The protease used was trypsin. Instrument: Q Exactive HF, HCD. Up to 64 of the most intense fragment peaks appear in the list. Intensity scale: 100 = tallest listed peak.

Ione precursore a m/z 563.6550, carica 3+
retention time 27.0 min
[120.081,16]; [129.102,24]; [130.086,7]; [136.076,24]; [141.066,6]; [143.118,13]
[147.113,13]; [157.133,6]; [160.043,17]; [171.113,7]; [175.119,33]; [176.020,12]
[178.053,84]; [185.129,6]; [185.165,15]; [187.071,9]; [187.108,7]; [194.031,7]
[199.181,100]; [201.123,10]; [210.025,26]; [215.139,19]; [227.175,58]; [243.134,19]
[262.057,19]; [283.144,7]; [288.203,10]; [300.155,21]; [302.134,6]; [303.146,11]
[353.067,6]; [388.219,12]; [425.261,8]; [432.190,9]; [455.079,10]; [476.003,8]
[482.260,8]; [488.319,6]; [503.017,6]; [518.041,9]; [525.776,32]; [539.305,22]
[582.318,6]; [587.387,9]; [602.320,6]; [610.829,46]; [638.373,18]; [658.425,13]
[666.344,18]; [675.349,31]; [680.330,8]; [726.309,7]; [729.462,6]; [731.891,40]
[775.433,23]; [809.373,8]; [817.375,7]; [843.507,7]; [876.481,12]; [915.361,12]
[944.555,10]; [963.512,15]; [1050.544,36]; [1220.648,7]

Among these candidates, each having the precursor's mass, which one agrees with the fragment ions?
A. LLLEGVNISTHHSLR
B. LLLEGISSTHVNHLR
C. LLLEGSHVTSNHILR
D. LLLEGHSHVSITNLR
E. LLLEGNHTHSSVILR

Answer: B
Matched b and y ion counts: 8 for A, 18 for B, 8 for C, 8 for D and 9 for E.

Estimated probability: 99%
Ion assignments: 175.12 y1+, 288.20 y2+, 425.26 y3+, 539.31 y4+, 638.37 y5+, 775.43 y6+, 388.22 y6++, 876.48 y7+, 963.51 y8+, 482.26 y8++, 1050.54 y9+, 525.78 y9++, 582.32 y10++, 1220.65 y11+, 610.83 y11++, 675.35 y12++, 731.89 y13++, 227.18 b2+, 602.32 y11-NH3++, 666.34 y12-H2O++, 199.18 a2+, 143.12 int. GI-CO, 171.11 int. GI, 187.07 int. EG, 201.12 int. IS, 215.14 int. LE-CO, 243.13 int. LE, 300.16 int. LEG